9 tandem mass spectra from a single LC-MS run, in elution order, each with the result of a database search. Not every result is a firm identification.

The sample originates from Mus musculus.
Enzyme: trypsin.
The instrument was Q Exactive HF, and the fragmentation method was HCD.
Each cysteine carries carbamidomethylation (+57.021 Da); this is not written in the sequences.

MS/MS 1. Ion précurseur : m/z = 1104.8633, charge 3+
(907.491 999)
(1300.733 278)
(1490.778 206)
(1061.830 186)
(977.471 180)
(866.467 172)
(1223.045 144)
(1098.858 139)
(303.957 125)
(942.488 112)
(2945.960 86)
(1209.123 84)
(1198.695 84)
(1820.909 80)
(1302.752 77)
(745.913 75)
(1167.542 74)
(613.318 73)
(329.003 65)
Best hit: THIEQRPDCSSFVIESAERSDEGRYTIK isolated at M+2 (confidence 0.60)
Fragment ions:
ion	m/z
y_7+	866.467
b_8+	977.471
y_20++	1167.542
b_21++	1223.045

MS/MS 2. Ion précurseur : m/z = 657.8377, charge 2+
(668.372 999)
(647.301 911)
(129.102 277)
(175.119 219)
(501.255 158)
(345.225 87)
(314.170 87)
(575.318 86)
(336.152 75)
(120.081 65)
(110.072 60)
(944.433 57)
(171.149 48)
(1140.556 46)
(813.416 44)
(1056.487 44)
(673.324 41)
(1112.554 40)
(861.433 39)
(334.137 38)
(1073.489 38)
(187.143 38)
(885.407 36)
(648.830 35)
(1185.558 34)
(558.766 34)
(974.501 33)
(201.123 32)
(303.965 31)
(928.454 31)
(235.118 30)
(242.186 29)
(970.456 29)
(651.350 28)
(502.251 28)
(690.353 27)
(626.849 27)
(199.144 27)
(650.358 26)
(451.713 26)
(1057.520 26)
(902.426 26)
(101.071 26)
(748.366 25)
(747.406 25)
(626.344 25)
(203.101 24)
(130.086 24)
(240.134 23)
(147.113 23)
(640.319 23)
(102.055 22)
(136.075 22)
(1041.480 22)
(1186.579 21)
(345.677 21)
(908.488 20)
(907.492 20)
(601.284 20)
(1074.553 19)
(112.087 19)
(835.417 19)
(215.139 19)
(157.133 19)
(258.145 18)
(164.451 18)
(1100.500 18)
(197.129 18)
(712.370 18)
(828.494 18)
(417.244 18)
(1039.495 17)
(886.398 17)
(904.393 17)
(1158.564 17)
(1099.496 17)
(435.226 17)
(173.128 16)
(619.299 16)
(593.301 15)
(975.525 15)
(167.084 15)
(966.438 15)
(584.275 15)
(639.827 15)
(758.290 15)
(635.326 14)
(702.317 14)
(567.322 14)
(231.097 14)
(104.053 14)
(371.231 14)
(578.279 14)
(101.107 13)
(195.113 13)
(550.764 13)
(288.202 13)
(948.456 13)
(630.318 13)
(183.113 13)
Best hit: none found

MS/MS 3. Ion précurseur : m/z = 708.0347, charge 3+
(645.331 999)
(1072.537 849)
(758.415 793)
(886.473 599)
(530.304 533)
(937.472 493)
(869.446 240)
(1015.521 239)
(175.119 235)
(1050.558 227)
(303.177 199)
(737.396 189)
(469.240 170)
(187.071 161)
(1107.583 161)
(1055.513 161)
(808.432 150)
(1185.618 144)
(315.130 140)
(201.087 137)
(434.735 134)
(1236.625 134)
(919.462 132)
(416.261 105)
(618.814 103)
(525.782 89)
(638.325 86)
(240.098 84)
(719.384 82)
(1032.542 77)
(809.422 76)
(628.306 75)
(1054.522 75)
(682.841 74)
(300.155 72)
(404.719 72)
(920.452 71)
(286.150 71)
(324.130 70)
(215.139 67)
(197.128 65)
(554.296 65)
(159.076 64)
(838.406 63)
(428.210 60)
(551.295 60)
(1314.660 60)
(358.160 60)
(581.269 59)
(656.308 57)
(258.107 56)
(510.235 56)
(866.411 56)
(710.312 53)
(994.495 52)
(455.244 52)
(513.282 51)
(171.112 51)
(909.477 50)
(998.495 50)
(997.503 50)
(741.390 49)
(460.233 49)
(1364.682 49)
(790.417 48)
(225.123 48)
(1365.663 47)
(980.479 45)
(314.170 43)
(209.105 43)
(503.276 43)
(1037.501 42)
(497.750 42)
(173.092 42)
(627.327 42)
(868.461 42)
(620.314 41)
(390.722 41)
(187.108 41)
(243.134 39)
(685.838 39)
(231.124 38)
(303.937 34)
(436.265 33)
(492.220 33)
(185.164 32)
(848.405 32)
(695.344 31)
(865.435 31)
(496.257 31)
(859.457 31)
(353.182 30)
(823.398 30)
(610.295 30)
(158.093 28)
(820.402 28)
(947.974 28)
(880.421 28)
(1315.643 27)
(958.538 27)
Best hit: KHADSVAELREQIDNLQR (confidence 0.50); or KHADSVAERLEQIDNLQR (confidence 0.25)
These differ by one swap of neighbours.
Fragment ions (best match):
ion	m/z
y_1-NH3+	158.093
int. AD-CO	159.076
int. VA	171.112
int. AE-CO	173.092
y_1+	175.119
int. AD	187.071
int. SV	187.108
int. AE	201.087
int. HA	209.105
int. EL-CO	215.139
int. EL-H2O	225.123
int. EQ-H2O	240.098
int. EL	243.134
int. EQ	258.107
y_2-NH3+	286.150
int. VAE	300.155
y_2+	303.177
int. AEL	314.170
int. HAD	324.130
y_3+	416.261
y_7-H2O++	434.735
y_4-NH3+	513.282
y_4+	530.304
b_10++	554.296
b_11++	618.814
b_6-H2O+	620.314
y_5-H2O+	627.327
y_5-NH3+	628.306
b_6+	638.325
y_5+	645.331
b_12++	682.841
y_6-NH3+	741.390
y_6+	758.415
b_8-H2O+	820.402
b_8+	838.406
y_7-H2O+	868.461
y_7-NH3+	869.446
y_7+	886.473
y_16-NH3++	920.452
y_17++	997.503
y_8-NH3+	998.495
y_8+	1015.521
b_10+	1107.583
b_11+	1236.625
b_12+	1364.682

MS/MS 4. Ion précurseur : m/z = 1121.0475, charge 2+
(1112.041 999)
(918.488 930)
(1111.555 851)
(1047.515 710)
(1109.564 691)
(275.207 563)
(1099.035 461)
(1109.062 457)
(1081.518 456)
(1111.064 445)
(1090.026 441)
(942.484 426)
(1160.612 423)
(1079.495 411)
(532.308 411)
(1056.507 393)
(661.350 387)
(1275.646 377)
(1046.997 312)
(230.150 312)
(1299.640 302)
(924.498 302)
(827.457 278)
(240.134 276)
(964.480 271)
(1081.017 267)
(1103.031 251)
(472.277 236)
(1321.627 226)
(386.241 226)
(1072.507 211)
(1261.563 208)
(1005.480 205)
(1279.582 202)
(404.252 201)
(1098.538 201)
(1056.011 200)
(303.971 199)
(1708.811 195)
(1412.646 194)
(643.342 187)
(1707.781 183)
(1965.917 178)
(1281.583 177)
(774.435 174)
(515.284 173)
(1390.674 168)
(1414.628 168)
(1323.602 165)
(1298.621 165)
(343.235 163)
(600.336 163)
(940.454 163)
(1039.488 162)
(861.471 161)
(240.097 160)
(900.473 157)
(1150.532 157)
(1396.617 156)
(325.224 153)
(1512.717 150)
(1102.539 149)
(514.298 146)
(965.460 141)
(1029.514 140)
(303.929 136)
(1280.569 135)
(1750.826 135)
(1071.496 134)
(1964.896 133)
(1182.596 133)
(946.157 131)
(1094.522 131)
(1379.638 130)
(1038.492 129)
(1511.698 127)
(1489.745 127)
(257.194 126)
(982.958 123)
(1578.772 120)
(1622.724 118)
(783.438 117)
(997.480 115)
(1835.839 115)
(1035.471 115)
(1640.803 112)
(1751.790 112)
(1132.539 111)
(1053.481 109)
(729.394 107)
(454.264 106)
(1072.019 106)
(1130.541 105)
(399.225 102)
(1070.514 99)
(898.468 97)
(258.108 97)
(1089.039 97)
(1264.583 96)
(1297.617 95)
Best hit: TKLEQQVDDLEGSLEQEKK + an aluminium ion in place of three protons (+23.958 Da) (site open) (confidence 0.90)
Fragment ions:
ion	m/z
b_2+	230.150
y_2+	275.207
b_3-H2O+	325.224
b_3+	343.235
y_3-H2O+	386.241
y_3+	404.252
b_4-H2O+	454.264
b_4+	472.277
y_4-H2O+	514.298
y_4-NH3+	515.284
y_4+	532.308
b_5+	600.336
y_5-H2O+	643.342
y_5+	661.350
y_6+	774.435
b_7+	827.457
y_7+	861.471
y_8-H2O+	900.473
y_8+	918.488
b_8+	942.484
y_17-H2O++	997.480
b_9-H2O+	1039.488
y_9-H2O+	1053.481
y_18++	1070.514
y_9+	1071.496
precursor-H2O++	1112.041
y_11-H2O+	1281.583
b_11+	1323.602
y_12-H2O+	1396.617
y_12+	1414.628
y_15-H2O+	1751.790

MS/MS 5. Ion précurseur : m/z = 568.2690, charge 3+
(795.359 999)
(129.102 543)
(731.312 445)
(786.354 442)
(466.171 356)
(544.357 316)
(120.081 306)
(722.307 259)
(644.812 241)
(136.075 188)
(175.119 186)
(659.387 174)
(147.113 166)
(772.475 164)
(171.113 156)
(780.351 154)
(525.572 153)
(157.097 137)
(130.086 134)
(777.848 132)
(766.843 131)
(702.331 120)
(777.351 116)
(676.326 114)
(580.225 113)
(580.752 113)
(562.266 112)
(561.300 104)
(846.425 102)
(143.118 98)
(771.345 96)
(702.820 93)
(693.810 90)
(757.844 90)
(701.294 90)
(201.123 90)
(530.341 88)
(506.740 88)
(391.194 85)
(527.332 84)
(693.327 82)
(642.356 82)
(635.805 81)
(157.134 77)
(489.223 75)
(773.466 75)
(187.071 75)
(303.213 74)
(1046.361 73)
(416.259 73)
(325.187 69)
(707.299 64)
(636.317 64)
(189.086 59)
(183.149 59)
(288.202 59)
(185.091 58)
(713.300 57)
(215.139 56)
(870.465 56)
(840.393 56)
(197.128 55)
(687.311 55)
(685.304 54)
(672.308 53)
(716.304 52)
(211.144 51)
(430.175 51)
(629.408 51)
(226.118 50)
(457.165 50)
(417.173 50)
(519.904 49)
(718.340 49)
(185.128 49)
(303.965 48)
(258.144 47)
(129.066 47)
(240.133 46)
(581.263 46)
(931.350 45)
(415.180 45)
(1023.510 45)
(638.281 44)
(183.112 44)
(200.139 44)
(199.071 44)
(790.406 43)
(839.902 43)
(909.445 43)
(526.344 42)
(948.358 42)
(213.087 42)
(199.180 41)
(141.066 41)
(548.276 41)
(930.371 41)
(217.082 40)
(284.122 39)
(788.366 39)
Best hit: IGEDYISDLDQLRK + a calcium ion in place of two protons (+37.947 Da) (site open) (confidence 0.90)
Species: Mus musculus
Fragment ions:
ion	m/z
y_1-H2O+	129.102
y_1-NH3+	130.086
immonium Y	136.075
a_2+	143.118
y_1+	147.113
b_2+	171.113
y_3-NH3++	200.139
y_2+	303.213
b_4+	415.180
y_8++	506.740
y_4-H2O+	526.344
y_4-NH3+	527.332
y_4+	544.357
precursor-H2O+++	562.266
y_10-H2O++	635.805
y_5-NH3+	642.356
y_10++	644.812
y_5+	659.387
y_11-H2O++	693.327
y_11-NH3++	693.810
y_11++	702.331
y_12-H2O++	757.844
y_12++	766.843
y_6+	772.475
y_13-H2O++	786.354
y_13++	795.359

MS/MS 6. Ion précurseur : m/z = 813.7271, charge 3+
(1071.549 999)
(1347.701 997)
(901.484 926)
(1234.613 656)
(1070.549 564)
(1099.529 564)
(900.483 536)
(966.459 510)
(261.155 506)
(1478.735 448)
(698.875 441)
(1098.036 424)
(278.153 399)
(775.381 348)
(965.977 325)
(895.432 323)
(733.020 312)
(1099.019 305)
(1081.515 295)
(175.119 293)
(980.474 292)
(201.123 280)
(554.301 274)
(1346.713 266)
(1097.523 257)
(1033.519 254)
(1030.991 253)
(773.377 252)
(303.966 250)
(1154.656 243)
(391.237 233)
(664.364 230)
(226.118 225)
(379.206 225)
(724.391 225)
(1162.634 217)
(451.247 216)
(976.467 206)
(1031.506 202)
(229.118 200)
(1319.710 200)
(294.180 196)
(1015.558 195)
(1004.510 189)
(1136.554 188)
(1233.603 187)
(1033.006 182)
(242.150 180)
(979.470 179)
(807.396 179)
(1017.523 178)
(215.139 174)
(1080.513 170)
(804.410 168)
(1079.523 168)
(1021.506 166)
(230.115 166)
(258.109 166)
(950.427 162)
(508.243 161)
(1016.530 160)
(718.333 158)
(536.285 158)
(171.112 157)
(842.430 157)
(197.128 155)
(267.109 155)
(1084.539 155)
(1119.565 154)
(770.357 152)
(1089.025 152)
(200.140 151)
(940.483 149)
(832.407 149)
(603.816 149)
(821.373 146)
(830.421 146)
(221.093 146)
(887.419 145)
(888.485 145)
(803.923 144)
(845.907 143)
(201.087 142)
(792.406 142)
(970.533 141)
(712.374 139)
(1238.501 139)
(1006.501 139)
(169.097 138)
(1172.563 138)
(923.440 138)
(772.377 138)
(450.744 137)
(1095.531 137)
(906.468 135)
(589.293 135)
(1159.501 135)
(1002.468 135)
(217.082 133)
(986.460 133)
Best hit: unassigned

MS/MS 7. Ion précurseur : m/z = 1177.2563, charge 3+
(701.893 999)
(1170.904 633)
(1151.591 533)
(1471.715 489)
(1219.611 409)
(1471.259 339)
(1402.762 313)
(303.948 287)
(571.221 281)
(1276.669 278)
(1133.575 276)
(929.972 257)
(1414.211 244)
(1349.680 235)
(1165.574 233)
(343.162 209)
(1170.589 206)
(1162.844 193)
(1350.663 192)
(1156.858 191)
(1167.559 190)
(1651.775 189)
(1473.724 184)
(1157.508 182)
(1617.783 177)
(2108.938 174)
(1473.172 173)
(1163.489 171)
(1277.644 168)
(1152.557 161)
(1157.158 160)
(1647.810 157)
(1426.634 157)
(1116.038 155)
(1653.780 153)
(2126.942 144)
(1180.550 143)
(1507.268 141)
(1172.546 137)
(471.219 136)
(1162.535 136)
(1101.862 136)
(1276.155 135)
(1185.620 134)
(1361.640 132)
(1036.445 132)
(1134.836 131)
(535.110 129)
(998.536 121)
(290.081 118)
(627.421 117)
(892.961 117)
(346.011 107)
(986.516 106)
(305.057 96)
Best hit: QVCEALEFLHSQNIGHFDIRPENIIYQTR isolated at M+2 (confidence 0.90)
Monoisotopic mass: 3526.7416 Da | Bonds covered: 8 of 28 | Species: Mus musculus | Order not shown by the fragments: Q1-L6, H10-N13, G15-D18, I19-R20, P21-R29
Fragment ions:
ion	m/z
b_5-NH3+	571.221
y_11++	701.893
y_14-NH3++	892.961
y_15++	929.972
y_16++	986.516
y_9+	1133.575
precursor-H2O+++	1170.589
precursor-NH3+++	1170.904
y_20++	1219.611
y_21++	1276.155
y_22++	1349.680
y_11+	1402.762
y_23++	1414.211
b_27-H2O++	1617.783
y_13-NH3+	1647.810
b_14-H2O+	1651.775
b_18-NH3+	2108.938

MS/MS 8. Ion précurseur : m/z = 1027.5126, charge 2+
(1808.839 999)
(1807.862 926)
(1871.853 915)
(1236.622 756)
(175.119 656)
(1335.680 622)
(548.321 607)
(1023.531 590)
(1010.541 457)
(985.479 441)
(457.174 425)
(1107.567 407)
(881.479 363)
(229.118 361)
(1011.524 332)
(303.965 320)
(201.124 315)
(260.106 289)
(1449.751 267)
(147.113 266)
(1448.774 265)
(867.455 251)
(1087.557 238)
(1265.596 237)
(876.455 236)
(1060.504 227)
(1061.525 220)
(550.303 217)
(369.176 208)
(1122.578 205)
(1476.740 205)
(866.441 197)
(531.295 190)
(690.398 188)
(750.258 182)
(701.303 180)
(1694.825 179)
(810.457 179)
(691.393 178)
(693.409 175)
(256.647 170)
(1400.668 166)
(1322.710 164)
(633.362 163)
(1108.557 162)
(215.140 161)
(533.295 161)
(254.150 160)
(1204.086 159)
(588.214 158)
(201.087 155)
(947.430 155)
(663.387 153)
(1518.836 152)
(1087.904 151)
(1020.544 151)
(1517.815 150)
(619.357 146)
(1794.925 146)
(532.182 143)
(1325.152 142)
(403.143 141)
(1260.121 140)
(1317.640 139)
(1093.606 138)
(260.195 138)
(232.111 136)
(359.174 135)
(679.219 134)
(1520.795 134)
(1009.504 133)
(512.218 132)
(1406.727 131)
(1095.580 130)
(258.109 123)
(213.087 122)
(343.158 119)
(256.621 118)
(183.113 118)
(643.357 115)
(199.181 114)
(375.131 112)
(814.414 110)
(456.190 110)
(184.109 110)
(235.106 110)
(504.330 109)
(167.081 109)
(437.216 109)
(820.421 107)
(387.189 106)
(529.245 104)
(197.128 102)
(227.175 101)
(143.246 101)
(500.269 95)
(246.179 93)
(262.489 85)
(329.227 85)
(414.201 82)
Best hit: QMVDMLVESSSNVEMILK isolated at M+1 (confidence 0.99)
Monoisotopic mass: 2051.9941 Da | Bonds covered: 11 of 17 | Species: Mus musculus | Order not shown by the fragments: Q1-M2, D4-M5, S10-V13, M15-I16
Fragment ions:
ion	m/z
y_1+	147.113
a_2+	232.111
b_2+	260.106
y_2+	260.195
int. NVE	343.158
b_3+	359.174
b_4-H2O+	456.190
b_4-NH3+	457.174
y_4+	504.330
b_5-NH3+	588.214
y_5+	633.362
b_6-NH3+	701.303
y_9+	1020.544
y_10+	1107.567
y_11+	1236.622
y_12+	1335.680
y_13+	1448.774
y_15+	1694.825

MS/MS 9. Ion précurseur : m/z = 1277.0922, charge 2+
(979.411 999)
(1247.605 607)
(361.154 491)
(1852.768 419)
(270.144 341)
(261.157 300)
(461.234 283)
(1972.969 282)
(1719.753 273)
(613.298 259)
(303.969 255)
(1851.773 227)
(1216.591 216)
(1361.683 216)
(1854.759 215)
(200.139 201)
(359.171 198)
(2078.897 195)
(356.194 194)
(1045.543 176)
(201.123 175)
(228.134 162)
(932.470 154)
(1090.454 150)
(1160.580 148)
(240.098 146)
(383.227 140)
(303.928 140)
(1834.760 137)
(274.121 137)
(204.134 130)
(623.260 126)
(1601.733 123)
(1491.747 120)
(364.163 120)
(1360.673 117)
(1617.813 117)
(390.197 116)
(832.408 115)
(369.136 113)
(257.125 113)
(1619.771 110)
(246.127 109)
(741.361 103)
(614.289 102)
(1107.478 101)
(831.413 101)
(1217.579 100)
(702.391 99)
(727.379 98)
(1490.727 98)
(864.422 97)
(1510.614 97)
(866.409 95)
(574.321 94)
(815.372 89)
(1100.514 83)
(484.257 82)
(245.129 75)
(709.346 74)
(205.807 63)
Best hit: SLCIPFNPLCELQPGAMCVCGK isolated at M+2 (confidence 0.85)
Monoisotopic mass: 2550.1562 Da | Bonds covered: 8 of 21 | Species: Mus musculus | Order not shown by the fragments: S1-L2, I4-N7, P8-L12, P14-M17, C18-V19, G21-K22
Fragment ions:
ion	m/z
b_2+	201.123
y_2+	204.134
int. PFN	359.171
b_3+	361.154
y_3+	364.163
int. LCIP	484.257
int. PLCEL	613.298
y_5+	623.260
int. PLCELQ	741.361
b_7-NH3+	815.372
b_7+	832.408
y_9+	979.411
y_10-NH3+	1090.454
y_10+	1107.478
y_15+	1719.753